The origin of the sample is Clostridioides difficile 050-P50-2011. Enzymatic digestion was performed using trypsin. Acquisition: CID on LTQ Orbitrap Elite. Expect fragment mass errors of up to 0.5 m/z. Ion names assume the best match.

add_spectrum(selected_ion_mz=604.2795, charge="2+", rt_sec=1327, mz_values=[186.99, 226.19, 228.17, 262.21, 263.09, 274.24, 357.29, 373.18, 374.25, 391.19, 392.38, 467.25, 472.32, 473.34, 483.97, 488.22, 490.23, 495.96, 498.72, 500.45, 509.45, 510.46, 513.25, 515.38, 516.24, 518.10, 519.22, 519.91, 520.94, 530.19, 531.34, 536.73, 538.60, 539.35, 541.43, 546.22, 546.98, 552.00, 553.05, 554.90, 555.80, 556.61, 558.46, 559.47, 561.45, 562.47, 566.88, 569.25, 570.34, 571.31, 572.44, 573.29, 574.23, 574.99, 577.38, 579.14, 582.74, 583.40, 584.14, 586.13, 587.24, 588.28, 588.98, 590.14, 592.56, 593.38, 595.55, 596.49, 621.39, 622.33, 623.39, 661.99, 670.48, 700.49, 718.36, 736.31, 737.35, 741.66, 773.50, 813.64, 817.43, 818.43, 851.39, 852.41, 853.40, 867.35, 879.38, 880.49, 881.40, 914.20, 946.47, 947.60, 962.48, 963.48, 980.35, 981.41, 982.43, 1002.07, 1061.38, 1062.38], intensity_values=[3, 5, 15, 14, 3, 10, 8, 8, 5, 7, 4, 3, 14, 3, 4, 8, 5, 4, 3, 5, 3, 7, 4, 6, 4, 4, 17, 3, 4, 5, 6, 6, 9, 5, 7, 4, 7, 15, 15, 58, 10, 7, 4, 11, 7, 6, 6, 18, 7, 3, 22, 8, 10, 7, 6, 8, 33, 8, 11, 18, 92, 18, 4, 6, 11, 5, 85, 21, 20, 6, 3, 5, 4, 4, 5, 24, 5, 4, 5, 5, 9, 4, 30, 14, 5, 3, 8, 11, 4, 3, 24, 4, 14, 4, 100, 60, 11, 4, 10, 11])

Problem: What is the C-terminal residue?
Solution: K, that is, lysine.

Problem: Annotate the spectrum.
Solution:
228.17	b(2)
262.21	y(2)
357.29	b(3)
373.18	y(3)-H2O
391.19	y(3)
472.32	b(4)
490.23	y(4)
554.90	y(9)^2
569.25	b(5)-H2O
587.24	b(5)
588.28	b(5) M+1
595.55	precursor-H2O^2
621.39	y(5)
622.33	y(5) M+1
736.31	y(6)
737.35	y(6) M+1
817.43	b(7)
818.43	b(7) M+1
851.39	y(7)
852.41	y(7) M+1
946.47	b(8)
947.60	b(8) M+1
980.35	y(8)
981.41	y(8) M+1
1061.38	b(9)

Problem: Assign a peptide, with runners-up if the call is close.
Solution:
#1 VKEDDMVEDK [secure, 99%]